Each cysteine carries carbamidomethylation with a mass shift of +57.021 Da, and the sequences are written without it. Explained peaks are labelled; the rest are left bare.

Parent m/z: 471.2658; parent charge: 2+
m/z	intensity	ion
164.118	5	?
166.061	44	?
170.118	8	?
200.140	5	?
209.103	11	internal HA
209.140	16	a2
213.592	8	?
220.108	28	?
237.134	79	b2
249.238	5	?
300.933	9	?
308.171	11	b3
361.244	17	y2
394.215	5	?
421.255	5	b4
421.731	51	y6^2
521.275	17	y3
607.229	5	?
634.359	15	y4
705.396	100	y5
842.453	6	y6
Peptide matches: {"VHALCK[hydroxyisobutyryl]K": "85%"}
PTMs: hydroxyisobutyrylation on K6
Calculated monoisotopic mass: 940.5164 Da
Precursor error: +0.7 ppm
Share of listed intensity explained: 73%
Measured neutral mass: 940.517 Da
Residues the ladder does not order: K6-K7

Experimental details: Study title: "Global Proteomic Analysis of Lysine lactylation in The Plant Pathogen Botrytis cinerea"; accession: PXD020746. Mycelia grown in YEPD, lysed in urea buffer, TCA/acetone precipitated, trypsin digested, high-pH reverse-phase fractionated, anti-lactyllysine immunoaffinity enriched; nanoLC C18 reversed-phase, Q Exactive Orbitrap data-dependent MS/MS. Sample conditions: organism: Botrytis cinerea; strain: B05.10; material: mycelium; genotype: wild type; medium: YEPD; extract: anti-lactyllysine enriched tryptic peptides. Proteins were subjected to digestion with trypsin. For these measurements the instrument was Q Exactive HF and fragmentation was done by HCD.